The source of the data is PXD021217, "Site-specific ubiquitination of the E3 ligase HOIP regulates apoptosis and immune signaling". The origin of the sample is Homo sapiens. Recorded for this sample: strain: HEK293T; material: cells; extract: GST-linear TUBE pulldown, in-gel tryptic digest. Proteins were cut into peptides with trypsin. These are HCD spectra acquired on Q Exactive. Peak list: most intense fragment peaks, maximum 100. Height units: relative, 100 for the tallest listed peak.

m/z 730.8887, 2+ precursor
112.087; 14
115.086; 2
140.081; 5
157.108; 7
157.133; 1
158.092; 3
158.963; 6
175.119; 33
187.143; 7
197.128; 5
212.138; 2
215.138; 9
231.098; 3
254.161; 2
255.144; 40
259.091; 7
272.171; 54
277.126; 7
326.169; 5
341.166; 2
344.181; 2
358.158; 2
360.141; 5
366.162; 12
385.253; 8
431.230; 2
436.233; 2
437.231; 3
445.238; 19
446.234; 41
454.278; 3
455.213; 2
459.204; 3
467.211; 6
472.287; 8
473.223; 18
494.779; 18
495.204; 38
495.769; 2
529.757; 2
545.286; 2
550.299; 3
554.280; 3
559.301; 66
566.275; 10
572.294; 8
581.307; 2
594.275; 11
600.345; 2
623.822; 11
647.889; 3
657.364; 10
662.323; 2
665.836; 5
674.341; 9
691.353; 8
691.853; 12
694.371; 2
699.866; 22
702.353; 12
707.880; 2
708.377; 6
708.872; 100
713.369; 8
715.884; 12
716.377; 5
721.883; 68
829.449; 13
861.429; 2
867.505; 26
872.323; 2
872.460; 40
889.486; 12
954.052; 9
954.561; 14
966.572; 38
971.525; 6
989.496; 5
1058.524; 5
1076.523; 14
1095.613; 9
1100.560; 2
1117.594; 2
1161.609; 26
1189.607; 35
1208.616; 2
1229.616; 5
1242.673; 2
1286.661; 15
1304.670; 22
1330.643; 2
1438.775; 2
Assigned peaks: [(175.12, "y_1"), (272.17, "y_2"), (385.25, "y_3"), (472.29, "y_4"), (600.35, "y_5"), (657.36, "y_6"), (867.51, "y_8"), (966.57, "y_9"), (1095.61, "y_10"), (623.82, "y_11++"), (674.34, "y_12++"), (215.14, "b_2"), (366.16, "b_3"), (495.20, "b_4"), (594.28, "b_5"), (861.43, "b_8"), (989.50, "b_9"), (1076.52, "b_10"), (1189.61, "b_11"), (1286.66, "b_12"), (157.11, "y_1-H2O"), (158.09, "y_1-NH3"), (254.16, "y_2-H2O"), (255.14, "y_2-NH3"), (454.28, "y_4-H2O"), (1229.62, "y_11-NH3"), (1330.64, "y_12-NH3"), (665.84, "y_12-NH3++"), (197.13, "b_2-H2O"), (1058.52, "b_10-H2O"), (187.14, "a_2"), (467.21, "a_4"), (566.28, "a_5"), (1161.61, "a_11"), (721.88, "precursor-H2O++"), (326.17, "internal-EVP"), (112.09, "imm(R-NH3)")]
ID: LTEEVPLGQSIPR and a sodium ion in place of a proton (+21.982 Da), position not fixed by the fragments (prob. 0.90)